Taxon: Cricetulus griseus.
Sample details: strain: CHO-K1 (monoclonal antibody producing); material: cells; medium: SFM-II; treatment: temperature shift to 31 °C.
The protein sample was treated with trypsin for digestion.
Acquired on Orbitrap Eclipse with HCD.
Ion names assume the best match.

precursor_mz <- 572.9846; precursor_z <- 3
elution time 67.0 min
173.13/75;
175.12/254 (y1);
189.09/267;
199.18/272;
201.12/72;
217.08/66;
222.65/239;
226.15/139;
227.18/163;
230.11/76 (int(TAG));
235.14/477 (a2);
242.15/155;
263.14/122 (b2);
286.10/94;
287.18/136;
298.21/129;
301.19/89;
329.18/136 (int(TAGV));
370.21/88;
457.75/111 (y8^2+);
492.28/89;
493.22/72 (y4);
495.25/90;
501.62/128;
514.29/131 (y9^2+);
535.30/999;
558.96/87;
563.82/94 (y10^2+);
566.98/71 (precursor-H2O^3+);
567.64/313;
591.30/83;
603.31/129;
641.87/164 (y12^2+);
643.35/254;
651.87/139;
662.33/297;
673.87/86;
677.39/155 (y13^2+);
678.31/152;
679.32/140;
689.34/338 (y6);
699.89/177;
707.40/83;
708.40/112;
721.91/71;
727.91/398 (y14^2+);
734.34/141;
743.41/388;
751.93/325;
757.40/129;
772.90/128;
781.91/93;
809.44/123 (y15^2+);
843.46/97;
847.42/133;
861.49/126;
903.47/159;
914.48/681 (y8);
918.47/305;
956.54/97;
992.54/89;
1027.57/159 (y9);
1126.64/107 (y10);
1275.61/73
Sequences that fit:
  VYTAGVVLPKPVGTC[+57.0215]R | secure
Error: -4.2 ppm
Matched intensity: 32%
Neutral mass: 1715.932 Da
Stretches of unproven order: G5-V6, P9-K10, P11-V12, G13-C15